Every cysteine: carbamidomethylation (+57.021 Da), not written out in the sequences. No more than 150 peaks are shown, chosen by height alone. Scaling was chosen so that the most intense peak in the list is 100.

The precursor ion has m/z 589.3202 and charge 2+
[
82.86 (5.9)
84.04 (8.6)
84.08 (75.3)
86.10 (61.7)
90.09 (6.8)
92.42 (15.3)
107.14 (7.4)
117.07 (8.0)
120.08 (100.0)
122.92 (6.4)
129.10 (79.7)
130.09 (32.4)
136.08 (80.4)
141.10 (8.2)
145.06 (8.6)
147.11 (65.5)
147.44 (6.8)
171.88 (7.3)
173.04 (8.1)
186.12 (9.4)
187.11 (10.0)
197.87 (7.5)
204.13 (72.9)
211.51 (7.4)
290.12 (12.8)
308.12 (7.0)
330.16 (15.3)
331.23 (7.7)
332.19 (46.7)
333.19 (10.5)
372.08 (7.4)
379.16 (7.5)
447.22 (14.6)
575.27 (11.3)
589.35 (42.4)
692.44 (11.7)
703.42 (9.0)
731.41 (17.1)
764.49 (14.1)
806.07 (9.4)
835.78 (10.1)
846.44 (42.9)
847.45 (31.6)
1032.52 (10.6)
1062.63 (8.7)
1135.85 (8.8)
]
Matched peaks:
m/z 84.08: Imm-K-17
m/z 86.10: Imm-L/I
m/z 129.10: y1-18
m/z 130.09: y1-17
m/z 136.08: Imm-Y
m/z 147.11: y1
m/z 186.12: y2-18
m/z 187.11: y2-17
m/z 204.13: y2
m/z 332.19: y4
m/z 333.19: y4 iso1
m/z 447.22: y5
m/z 575.27: y7
m/z 703.42: a7
m/z 731.41: b7
m/z 846.44: b8
m/z 847.45: b8 iso1
Putative IDs:
#1 RYGLIGAN(+0.98)GAGK - fairly confident, 85%
Theoretical neutral mass: 1176.6251 Da
Mass error: +0.6 ppm
Bonds covered: 5 of 11
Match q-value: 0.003
Observed mass: 1176.626 Da

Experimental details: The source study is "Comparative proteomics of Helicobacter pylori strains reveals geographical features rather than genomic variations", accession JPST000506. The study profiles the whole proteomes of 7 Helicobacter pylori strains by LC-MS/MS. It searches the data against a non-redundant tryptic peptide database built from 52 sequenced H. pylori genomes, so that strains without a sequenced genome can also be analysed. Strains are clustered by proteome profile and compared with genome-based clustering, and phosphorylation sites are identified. Sample conditions: organism: Helicobacter pylori. Enzyme: trypsin.